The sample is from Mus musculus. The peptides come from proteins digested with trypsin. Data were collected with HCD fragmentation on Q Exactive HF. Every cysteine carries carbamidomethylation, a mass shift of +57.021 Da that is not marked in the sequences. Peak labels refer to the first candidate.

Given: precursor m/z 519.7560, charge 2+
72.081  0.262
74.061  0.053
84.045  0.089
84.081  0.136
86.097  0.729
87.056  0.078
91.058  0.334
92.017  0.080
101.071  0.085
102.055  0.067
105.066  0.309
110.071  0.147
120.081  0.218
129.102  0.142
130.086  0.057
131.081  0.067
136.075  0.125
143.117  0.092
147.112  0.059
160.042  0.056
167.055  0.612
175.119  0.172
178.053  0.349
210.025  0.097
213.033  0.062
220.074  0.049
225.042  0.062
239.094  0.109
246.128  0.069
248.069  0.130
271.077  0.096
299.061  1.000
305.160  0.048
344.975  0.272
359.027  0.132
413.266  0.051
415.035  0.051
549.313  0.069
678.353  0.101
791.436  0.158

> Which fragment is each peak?
175.119  y1 +R
549.313  y4 +NIF
678.353  y5 +E
791.436  y6 +I
248.069  b2 +SC
305.160  y2-NH3
220.074  a2
84.045  E-H2O immonium
86.097  L/I immonium
87.056  N immonium
102.055  E immonium
120.081  F immonium

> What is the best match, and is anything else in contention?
{"SCIENIFR": "99%"}

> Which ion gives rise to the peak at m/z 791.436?
That's y6 at m/z 791.436, in other words the last 6 residues (IENIFR), charge 1+.